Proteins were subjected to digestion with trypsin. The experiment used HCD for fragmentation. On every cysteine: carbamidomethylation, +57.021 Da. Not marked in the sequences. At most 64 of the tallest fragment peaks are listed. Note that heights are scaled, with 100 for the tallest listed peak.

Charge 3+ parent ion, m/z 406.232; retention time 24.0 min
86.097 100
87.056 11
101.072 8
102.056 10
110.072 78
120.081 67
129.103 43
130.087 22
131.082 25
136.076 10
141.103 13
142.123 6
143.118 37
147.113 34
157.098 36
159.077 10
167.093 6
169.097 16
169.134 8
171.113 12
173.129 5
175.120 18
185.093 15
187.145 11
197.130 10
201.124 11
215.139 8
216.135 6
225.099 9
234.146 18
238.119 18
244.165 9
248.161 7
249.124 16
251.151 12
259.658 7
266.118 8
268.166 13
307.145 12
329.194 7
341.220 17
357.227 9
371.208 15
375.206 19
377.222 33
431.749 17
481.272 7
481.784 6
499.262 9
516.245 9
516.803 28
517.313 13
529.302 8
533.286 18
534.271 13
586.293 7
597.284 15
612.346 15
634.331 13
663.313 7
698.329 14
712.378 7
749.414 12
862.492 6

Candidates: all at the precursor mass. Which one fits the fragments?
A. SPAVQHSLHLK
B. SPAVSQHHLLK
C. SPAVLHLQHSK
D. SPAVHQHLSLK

Answer C: SPAVLHLQHSK. Matched b and y ions per candidate: 5 for A, 6 for B, 11 for C and 5 for D.

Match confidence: firm
Matched peaks: [(86.097, "immonium L/I"), (101.072, "immonium Q"), (110.072, "immonium H"), (129.103, "y1-H2O"), (130.087, "y1-NH3"), (141.103, "int. PA-CO"), (143.118, "int. AV-CO"), (147.113, "y1"), (157.098, "a2"), (169.097, "int. PA"), (171.113, "int. AV"), (185.093, "b2"), (216.135, "y2-H2O"), (225.099, "int. HS"), (234.146, "y2"), (238.119, "b3-H2O"), (251.151, "int. LH"), (268.166, "int. PAV"), (371.208, "y3"), (375.206, "y6²⁺"), (377.222, "y10³⁺"), (431.749, "y7²⁺"), (499.262, "y4"), (516.803, "y9²⁺"), (612.346, "y5"), (749.414, "y6"), (862.492, "y7")]